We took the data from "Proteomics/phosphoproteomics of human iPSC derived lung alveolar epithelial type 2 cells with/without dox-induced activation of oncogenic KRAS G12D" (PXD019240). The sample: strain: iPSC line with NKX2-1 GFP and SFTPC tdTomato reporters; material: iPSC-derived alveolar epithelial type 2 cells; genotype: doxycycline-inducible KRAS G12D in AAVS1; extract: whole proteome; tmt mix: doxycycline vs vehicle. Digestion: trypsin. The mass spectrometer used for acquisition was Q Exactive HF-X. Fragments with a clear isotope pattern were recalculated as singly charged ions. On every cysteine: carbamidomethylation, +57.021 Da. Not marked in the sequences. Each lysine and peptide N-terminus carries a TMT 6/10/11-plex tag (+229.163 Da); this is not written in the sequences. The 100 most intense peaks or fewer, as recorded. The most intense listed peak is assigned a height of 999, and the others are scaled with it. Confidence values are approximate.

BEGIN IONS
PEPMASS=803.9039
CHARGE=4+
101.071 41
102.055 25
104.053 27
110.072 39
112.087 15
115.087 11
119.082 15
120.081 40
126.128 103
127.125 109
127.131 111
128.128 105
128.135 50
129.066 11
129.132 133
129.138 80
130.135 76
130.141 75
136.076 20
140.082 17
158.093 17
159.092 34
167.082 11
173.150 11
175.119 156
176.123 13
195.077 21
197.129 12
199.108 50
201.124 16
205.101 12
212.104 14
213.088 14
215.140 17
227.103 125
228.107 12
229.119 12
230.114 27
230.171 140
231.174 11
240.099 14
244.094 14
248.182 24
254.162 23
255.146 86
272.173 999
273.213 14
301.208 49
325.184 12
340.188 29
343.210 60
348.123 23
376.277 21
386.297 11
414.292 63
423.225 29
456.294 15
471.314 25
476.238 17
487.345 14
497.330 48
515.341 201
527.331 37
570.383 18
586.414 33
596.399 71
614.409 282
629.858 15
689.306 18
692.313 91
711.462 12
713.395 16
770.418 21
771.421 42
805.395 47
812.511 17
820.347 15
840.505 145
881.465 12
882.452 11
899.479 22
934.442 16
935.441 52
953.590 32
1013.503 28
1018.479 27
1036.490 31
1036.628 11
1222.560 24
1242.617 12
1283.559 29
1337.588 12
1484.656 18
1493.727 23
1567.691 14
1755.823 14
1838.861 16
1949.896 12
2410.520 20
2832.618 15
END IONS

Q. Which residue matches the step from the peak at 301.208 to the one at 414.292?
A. A residue mass of 113.084, that of leucine or isoleucine (L/I), matches the observed gap of 113.084.

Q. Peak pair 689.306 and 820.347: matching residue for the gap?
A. Taking the difference yields 131.041, in agreement with methionine (M), residue mass 131.040.

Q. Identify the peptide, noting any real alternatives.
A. ALTVPELTQQM[Oxidation]FDAKNMMAACDPR
Chance of being right: 95%
Alternatives: ALTVPELTQQMFDSKNMMAACDPR (confidence 5%)

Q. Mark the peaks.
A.
y2 272.173
b4 614.409
b3 515.341
y1 175.119
b6 840.505
cleaved tag 230.171
reporter 129.132
int(PE) 227.103
reporter 127.131
reporter 127.125
reporter 128.128
reporter 126.128
y2-NH3 255.146
reporter 129.138
reporter 130.135
reporter 130.141
b4-H2O 596.399
b2 414.292
reporter 128.135
int(PE-CO) 199.108
b1 301.208
b3-H2O 497.330
imm Q 101.071
imm F 120.081
a4 586.414
b7 953.590
int(PEL) 340.188
int(TQ) 230.114
imm M 104.053
imm E 102.055
y11 1493.727
y2-H2O 254.162
y6 689.306
int(LT) 215.140
y1-NH3 158.093
a6 812.511
int(TV) 201.124
y14-CH4SO 1838.861
y7 820.347
imm R-NH3 112.087
a1 273.213
int(DP) 213.088
y13 1755.823
a3 487.345
int(TQ-H2O) 212.104
y1 13C 176.123
int(VP) 197.129
int(PE) 13C 228.107
b5 711.462
a2 386.297
b8-H2O 1036.628
cleaved tag 13C 231.174

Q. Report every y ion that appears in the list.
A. y1, y2, y6, y7, y11 and y13.

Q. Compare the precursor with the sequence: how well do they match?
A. The calculated m/z is 803.9049, so the error is -1.2 ppm.

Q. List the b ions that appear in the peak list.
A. b1, b2, b3, b4, b5, b6 and b7.

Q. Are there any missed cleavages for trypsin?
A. Cleavage did not occur after K15; the total is 1.